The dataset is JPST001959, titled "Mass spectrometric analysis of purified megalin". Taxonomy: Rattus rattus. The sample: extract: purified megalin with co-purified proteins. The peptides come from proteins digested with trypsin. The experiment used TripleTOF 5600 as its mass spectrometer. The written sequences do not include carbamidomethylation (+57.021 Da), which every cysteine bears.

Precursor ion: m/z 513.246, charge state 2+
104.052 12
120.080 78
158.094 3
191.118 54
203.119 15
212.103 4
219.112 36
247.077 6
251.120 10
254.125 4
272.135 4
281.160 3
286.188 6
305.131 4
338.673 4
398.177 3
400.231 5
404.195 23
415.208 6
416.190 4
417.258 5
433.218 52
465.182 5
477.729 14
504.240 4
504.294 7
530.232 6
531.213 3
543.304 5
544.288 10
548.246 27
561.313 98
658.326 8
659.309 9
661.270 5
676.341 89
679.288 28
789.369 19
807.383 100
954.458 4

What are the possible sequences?
AFMDGSNRK
Probability correct: 0.99
Also possible: -

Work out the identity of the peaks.
104.052 is imm M, 120.080 is imm F, 191.118 is a2, 219.112 is b2, 247.077 is internal MD, 281.160 is y5++, 286.188 is y2-NH3, 338.673 is y6++, 400.231 is y3-NH3, 404.195 is y7++, 415.208 is internal GSNR, 417.258 is y3, 465.182 is b4, 477.729 is y8++, 504.240 is prec-H2O++, 504.294 is y4, 543.304 is y5-H2O, 544.288 is y5-NH3, 561.313 is y5, 658.326 is y6-H2O, 659.309 is y6-NH3, 676.341 is y6, 789.369 is y7-H2O, 807.383 is y7, 954.458 is y8

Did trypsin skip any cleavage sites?
The chain stayed uncut after R8, which makes 1.

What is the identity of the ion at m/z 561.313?
It is y5 at m/z 561.313: the last 5 residues (GSNRK), charge 1+.